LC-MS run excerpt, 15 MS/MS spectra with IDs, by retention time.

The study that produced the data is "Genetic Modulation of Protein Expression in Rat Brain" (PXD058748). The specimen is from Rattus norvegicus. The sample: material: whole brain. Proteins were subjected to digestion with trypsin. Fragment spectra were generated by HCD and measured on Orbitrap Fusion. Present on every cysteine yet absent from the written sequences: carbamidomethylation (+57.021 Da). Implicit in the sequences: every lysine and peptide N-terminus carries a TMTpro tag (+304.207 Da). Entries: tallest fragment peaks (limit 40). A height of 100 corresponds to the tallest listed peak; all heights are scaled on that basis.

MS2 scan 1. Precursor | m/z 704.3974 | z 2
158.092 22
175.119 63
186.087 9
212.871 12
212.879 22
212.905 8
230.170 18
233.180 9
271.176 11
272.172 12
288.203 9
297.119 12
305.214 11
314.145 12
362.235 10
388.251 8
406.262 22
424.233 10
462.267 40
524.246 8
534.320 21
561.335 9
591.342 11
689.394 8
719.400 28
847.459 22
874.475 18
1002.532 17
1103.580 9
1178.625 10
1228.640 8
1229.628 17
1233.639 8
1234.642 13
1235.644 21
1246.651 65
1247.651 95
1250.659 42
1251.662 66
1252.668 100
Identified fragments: y1+ at 175.119, y2+ at 288.203, y4+ at 462.267, y5+ at 561.335, y6+ at 689.394, y8+ at 874.475, y9+ at 1002.532, b1+ at 406.262, b2+ at 534.320, b3+ at 591.342, b4+ at 719.400, b5+ at 847.459, y1-NH3+ at 158.092, y2-NH3+ at 271.176, internal QGQ at 314.145, whole tag at 305.214
Peptide: TQGQQVSSLR
Match confidence: confident
Precursor mass error: +0.0 ppm; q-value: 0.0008

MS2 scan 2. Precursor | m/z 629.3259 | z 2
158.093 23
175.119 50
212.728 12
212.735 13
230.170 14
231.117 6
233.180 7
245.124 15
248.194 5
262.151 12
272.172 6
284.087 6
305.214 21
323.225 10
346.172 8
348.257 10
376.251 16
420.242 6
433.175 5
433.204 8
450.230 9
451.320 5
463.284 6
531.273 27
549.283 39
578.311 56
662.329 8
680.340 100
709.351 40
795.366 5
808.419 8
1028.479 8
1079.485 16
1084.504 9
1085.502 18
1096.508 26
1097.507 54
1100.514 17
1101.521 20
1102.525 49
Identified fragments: y1+ at 175.119, y2+ at 262.151, y4+ at 450.230, y6+ at 680.340, y7+ at 795.366, b1+ at 376.251, b2+ at 463.284, b3+ at 578.311, b4+ at 709.351, b5+ at 808.419, y1-NH3+ at 158.093, y2-NH3+ at 245.124, y3-NH3+ at 346.172, y4-NH3+ at 433.204, y6-H2O+ at 662.329, a1+ at 348.257, internal MV at 231.117, internal SDMV at 433.175, whole tag at 305.214
Peptide: ASDMVSTSR
Match confidence: confident
Precursor mass error: +1.4 ppm; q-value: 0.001

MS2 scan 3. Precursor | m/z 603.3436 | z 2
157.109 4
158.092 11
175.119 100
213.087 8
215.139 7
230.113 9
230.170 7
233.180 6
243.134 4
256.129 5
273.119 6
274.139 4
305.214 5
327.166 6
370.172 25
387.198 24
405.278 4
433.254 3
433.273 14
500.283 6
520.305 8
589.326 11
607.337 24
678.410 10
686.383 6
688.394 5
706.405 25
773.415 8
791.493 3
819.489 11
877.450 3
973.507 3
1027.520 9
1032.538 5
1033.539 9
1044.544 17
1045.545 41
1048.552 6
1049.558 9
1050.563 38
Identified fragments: y1+ at 175.119, y3+ at 387.198, y4+ at 500.283, y6+ at 686.383, y7+ at 773.415, b1+ at 433.273, b2+ at 520.305, b3+ at 607.337, b4+ at 706.405, b5+ at 819.489, y1-H2O+ at 157.109, y1-NH3+ at 158.092, y2-NH3+ at 273.119, y3-NH3+ at 370.172, b3-H2O+ at 589.326, b4-H2O+ at 688.394, a1+ at 405.278, a4+ at 678.410, a5+ at 791.493, internal PD at 213.087, internal SSV-H2O at 256.129, internal SSV at 274.139, whole tag at 305.214
Peptide: QSSVIPDR
Match confidence: confident
Precursor mass error: -0.8 ppm; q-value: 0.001; Organism: Rattus norvegicus

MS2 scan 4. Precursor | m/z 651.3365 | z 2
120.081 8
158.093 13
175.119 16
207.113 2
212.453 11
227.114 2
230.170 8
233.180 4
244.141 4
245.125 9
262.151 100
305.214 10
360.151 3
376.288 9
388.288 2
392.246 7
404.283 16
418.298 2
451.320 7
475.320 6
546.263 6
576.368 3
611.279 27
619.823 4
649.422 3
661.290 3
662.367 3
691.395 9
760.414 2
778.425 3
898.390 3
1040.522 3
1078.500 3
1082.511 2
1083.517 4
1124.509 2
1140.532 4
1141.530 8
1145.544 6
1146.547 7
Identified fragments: y1+ at 175.119, y2+ at 262.151, y5+ at 611.279, y8+ at 898.390, b1+ at 404.283, b2+ at 475.320, b3+ at 576.368, b4+ at 691.395, b5+ at 778.425, b7+ at 1040.522, y1-NH3+ at 158.093, y2-H2O+ at 244.141, y2-NH3+ at 245.125, y3-NH3+ at 360.151, b5-H2O+ at 760.414, a1+ at 376.288, F immonium at 120.081, whole tag at 305.214
Peptide: VATDSFDSR
Match confidence: confident
Precursor mass error: +0.0 ppm; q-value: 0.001; Organism: Rattus norvegicus

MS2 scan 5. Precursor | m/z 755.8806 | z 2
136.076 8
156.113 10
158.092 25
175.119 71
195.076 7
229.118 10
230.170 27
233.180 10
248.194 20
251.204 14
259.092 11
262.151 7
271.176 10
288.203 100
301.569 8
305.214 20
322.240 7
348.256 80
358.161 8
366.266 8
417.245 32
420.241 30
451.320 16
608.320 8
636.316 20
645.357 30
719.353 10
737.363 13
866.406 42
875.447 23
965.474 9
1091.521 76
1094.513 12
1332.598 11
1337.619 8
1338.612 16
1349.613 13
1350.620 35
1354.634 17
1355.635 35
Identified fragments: y1+ at 175.119, y2+ at 288.203, y3+ at 417.245, y5+ at 645.357, y7+ at 875.447, y9+ at 1091.521, b1+ at 420.241, b3+ at 636.316, b4+ at 737.363, b5+ at 866.406, b6+ at 965.474, b7+ at 1094.513, y1-NH3+ at 158.092, y2-NH3+ at 271.176, b4-H2O+ at 719.353, a3+ at 608.320, internal EV at 229.118, internal EE at 259.092, internal EVE at 358.161, whole tag at 305.214
Peptide: DSETEVEELR
Match confidence: confident
Precursor mass error: -1.1 ppm; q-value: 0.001; Organism: Rattus norvegicus

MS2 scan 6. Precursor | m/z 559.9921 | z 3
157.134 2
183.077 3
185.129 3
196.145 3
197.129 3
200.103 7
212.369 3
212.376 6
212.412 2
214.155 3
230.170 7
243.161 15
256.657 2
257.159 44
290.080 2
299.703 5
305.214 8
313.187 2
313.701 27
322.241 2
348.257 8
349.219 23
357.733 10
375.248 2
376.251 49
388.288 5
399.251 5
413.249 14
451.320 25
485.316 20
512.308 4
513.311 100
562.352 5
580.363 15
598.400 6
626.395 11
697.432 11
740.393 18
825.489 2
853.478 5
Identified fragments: y1+ at 451.320, y2+ at 580.363, y3+ at 740.393, y4+ at 853.478, b1+ at 376.251, b2+ at 513.311, b2++ at 257.159, b3+ at 626.395, b3++ at 313.701, b4+ at 697.432, b4++ at 349.219, b5+ at 825.489, b5++ at 413.249, y2-H2O+ at 562.352, a1+ at 348.257, a2+ at 485.316, a3+ at 598.400, internal IA-CO at 157.134, internal IA at 185.129, internal AQ at 200.103, internal CE at 290.080, internal IAQ at 313.187, whole tag at 305.214
Peptide: AHIAQLCEK
Match confidence: confident
Precursor mass error: +0.9 ppm; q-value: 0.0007; Organism: Rattus norvegicus

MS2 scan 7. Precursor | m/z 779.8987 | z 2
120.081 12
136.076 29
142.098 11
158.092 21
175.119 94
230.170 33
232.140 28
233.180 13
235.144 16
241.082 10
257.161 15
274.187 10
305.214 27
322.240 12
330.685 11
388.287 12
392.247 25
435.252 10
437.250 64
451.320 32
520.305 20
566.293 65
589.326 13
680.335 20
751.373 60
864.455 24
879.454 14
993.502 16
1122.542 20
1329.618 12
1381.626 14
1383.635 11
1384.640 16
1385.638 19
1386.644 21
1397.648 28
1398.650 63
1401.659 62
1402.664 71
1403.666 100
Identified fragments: y1+ at 175.119, y2+ at 274.187, y3+ at 437.250, y4+ at 566.293, y7+ at 879.454, b1+ at 392.247, b2+ at 520.305, b3+ at 680.335, b4+ at 751.373, b5+ at 864.455, b6+ at 993.502, b7+ at 1122.542, y1-NH3+ at 158.092, y2-NH3+ at 257.161, Y immonium at 136.076, whole tag at 305.214
Peptide: SQCALEEYVR
Match confidence: confident
Precursor mass error: +3.0 ppm; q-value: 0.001

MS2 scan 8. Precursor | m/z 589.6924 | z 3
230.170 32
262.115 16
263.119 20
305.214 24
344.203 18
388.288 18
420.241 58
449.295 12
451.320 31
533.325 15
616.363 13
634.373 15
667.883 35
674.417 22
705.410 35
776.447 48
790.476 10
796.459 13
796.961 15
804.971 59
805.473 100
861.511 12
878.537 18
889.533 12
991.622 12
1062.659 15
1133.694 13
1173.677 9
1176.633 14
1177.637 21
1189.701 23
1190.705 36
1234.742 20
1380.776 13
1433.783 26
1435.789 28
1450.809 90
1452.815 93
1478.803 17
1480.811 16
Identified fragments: y1+ at 451.320, y5+ at 878.537, y6+ at 991.622, y7+ at 1062.659, y8+ at 1133.694, y9+ at 1234.742, y10++ at 674.417, b1+ at 420.241, b2+ at 533.325, b3+ at 634.373, b4+ at 705.410, b5+ at 776.447, b6+ at 889.533, y4-NH3+ at 790.476, y5-NH3+ at 861.511, b3-H2O+ at 616.363, whole tag at 305.214
Peptide: DITAALAAERK
Match confidence: confident
Precursor mass error: +0.4 ppm; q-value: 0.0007; Organism: Rattus norvegicus

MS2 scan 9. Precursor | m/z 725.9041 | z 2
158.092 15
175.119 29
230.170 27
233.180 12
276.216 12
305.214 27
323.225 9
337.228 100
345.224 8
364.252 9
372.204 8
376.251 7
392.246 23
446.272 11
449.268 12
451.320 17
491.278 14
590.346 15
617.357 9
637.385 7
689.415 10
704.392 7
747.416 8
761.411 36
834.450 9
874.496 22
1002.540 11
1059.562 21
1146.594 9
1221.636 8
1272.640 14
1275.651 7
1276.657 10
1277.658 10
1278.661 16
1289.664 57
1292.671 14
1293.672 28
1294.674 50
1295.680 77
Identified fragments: y1+ at 175.119, y3+ at 345.224, y4+ at 446.272, y7+ at 747.416, y8+ at 834.450, y10+ at 1002.540, y11+ at 1059.562, b1+ at 392.246, b2+ at 449.268, b4+ at 617.357, b5+ at 704.392, b6+ at 761.411, b7+ at 874.496, y1-NH3+ at 158.092, a1+ at 364.252, whole tag at 305.214
Peptide: SGPASGLMTLGR
Match confidence: confident
Precursor mass error: +0.1 ppm; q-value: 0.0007; Organism: Rattus norvegicus

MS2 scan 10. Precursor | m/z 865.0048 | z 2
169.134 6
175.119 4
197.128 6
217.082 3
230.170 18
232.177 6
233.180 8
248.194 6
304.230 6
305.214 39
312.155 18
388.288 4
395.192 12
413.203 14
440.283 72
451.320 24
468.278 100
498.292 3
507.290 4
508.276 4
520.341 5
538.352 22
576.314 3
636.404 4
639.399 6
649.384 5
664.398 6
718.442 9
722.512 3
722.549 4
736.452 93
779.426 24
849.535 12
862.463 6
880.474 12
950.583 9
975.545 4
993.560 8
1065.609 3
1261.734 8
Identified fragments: y1+ at 451.320, y2+ at 538.352, y3+ at 639.399, y4+ at 736.452, y5+ at 849.535, y6+ at 950.583, y7+ at 1065.609, y9+ at 1261.734, b1+ at 468.278, b3+ at 664.398, b4+ at 779.426, b5+ at 880.474, b6+ at 993.560, y2-H2O+ at 520.341, y4-H2O+ at 718.442, b5-H2O+ at 862.463, b6-H2O+ at 975.545, a1+ at 440.283, a3+ at 636.404, internal PV-CO at 169.134, internal PV at 197.128, internal DT at 217.082, internal PVD at 312.155, internal PVDT at 413.203, whole tag at 305.214
Peptide: YPVDTLPTSK
Match confidence: confident
Precursor mass error: -0.3 ppm; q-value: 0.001; Organism: Rattus norvegicus

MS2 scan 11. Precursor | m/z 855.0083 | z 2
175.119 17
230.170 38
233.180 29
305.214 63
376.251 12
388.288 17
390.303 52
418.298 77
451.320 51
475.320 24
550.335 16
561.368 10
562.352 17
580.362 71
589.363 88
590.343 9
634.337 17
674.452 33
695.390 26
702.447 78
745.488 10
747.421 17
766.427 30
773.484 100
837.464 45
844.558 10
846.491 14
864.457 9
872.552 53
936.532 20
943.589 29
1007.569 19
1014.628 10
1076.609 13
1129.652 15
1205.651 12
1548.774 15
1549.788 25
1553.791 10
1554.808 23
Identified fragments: y1+ at 451.320, y2+ at 580.362, y3+ at 695.390, y4+ at 766.427, y5+ at 837.464, y6+ at 936.532, y7+ at 1007.569, b1+ at 418.298, b2+ at 475.320, b3+ at 589.363, b4+ at 702.447, b5+ at 773.484, b6+ at 872.552, b7+ at 943.589, b8+ at 1014.628, b9+ at 1129.652, y2-H2O+ at 562.352, a1+ at 390.303, a3+ at 561.368, a4+ at 674.452, a5+ at 745.488, a6+ at 844.558, parent-NH3++ at 846.491, whole tag at 305.214
Peptide: LGNLAVAADEK
Match confidence: confident
Precursor mass error: +0.2 ppm; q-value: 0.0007

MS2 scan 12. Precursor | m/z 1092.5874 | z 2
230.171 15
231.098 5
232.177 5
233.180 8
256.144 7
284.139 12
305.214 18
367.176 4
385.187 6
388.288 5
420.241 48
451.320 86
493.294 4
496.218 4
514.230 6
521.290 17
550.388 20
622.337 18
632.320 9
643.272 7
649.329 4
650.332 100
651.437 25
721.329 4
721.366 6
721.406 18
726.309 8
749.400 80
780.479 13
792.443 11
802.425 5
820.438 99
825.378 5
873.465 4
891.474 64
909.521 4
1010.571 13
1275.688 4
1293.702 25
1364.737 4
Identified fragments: y1+ at 451.320, y2+ at 550.388, y3+ at 651.437, y4+ at 780.479, y5+ at 909.521, y6+ at 1010.571, y8+ at 1293.702, y9+ at 1364.737, b1+ at 420.241, b2+ at 521.290, b3+ at 650.332, b4+ at 749.400, b5+ at 820.438, b6+ at 891.474, y8-H2O+ at 1275.688, b3-H2O+ at 632.320, b5-H2O+ at 802.425, b6-H2O+ at 873.465, a2+ at 493.294, a3+ at 622.337, a4+ at 721.406, a5+ at 792.443, internal TE at 231.098, internal PW-CO at 256.144, internal PW at 284.139, internal PWT-H2O at 367.176, internal PWT at 385.187, internal PWTE at 514.230, internal PWTEE at 643.272, whole tag at 305.214
Peptide: DTEVAAPWTEETVK
Match confidence: confident
Precursor mass error: -0.2 ppm; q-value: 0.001; Organism: Rattus norvegicus

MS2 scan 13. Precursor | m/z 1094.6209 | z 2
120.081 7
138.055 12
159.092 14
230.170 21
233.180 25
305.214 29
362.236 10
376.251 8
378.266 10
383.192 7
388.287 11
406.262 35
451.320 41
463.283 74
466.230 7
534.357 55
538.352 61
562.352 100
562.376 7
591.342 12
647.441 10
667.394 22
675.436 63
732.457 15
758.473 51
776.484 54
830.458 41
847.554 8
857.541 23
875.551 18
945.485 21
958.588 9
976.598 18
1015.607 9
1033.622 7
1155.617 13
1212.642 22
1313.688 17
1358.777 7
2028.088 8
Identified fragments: y1+ at 451.320, y2+ at 538.352, y3+ at 667.394, y4+ at 830.458, y5+ at 945.485, y7+ at 1155.617, y8+ at 1212.642, y9+ at 1313.688, b1+ at 406.262, b2+ at 463.283, b3+ at 562.352, b4+ at 675.436, b5+ at 776.484, b6+ at 875.551, b7+ at 976.598, b8+ at 1033.622, b11+ at 1358.777, b5-H2O+ at 758.473, b6-H2O+ at 857.541, b7-H2O+ at 958.588, b8-H2O+ at 1015.607, a1+ at 378.266, a3+ at 534.357, a4+ at 647.441, a6+ at 847.554, internal GPLD at 383.192, whole tag at 305.214
Peptide: TGVLTVTGPLDYESK
Match confidence: confident
Precursor mass error: -0.5 ppm; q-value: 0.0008

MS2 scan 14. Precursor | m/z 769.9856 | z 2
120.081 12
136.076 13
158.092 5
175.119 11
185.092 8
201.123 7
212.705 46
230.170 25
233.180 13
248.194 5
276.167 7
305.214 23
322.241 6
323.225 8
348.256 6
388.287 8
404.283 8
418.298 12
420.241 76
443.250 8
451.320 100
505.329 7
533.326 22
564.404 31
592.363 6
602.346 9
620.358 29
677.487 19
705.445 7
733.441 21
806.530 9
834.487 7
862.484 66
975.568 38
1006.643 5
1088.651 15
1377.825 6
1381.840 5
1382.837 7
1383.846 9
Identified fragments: y1+ at 451.320, y2+ at 564.404, y3+ at 677.487, y4+ at 806.530, y6+ at 1006.643, b1+ at 420.241, b2+ at 533.326, b3+ at 620.358, b4+ at 733.441, b5+ at 862.484, b6+ at 975.568, b7+ at 1088.651, b3-H2O+ at 602.346, a2+ at 505.329, a3+ at 592.363, a4+ at 705.445, a5+ at 834.487, internal LS at 201.123, internal LSLE at 443.250, whole tag at 305.214
Peptide: DLSLELIK
Match confidence: confident
Precursor mass error: -0.6 ppm; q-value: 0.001

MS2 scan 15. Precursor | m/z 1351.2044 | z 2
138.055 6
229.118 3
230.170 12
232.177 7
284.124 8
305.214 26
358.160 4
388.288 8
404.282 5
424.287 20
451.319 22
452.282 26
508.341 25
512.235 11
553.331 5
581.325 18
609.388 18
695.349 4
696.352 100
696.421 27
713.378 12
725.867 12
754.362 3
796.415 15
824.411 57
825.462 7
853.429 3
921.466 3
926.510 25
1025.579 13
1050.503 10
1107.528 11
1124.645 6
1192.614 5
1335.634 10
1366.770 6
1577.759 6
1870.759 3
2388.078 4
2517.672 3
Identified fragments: y1+ at 451.319, y2+ at 508.341, y3+ at 609.388, y4+ at 696.421, y5+ at 825.462, y6+ at 926.510, y7+ at 1025.579, y8+ at 1124.645, y10+ at 1366.770, b1+ at 452.282, b2+ at 581.325, b3+ at 696.352, b4+ at 824.411, b5+ at 921.466, b6+ at 1050.503, b7+ at 1107.528, b9+ at 1335.634, b11+ at 1577.759, a1+ at 424.287, a2+ at 553.331, a4+ at 796.415, internal ID at 229.118, internal PEG at 284.124, internal DLE at 358.160, internal PEGID at 512.235, whole tag at 305.214
Peptide: FEDQPEGIDLEVVTESTGK
Match confidence: confident
Precursor mass error: -1.8 ppm; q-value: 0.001; Organism: Rattus norvegicus